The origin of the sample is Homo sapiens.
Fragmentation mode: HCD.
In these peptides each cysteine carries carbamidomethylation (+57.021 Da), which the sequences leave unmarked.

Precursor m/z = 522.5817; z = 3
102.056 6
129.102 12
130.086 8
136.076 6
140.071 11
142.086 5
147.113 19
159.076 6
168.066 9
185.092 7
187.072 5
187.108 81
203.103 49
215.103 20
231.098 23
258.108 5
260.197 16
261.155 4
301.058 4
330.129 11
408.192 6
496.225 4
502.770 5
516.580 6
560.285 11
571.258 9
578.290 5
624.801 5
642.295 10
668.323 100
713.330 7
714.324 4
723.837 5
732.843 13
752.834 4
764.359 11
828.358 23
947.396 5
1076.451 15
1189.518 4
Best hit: TESEDRTASAEEIK, probability 99%
Monoisotopic mass: 1564.7217 Da | Mass error: +1.0 ppm | Explained intensity: 53% | Protein: Phospholipase A-2-activating protein (PLAA, Q9Y263) | Position in protein: 298-311 | Measured neutral mass: 1564.723 Da
Peak identities:
102.056 imm. E
129.102 y1-H2O
130.086 y1-NH3
147.113 y1
159.076 int(AS)
203.103 a2
231.098 b2
260.197 y2
330.129 int(AEE)
502.770 y9++
516.580 parent-H2O+++
560.285 y10++
624.801 y11++
668.323 y12++
723.837 y13-H2O++
732.843 y13++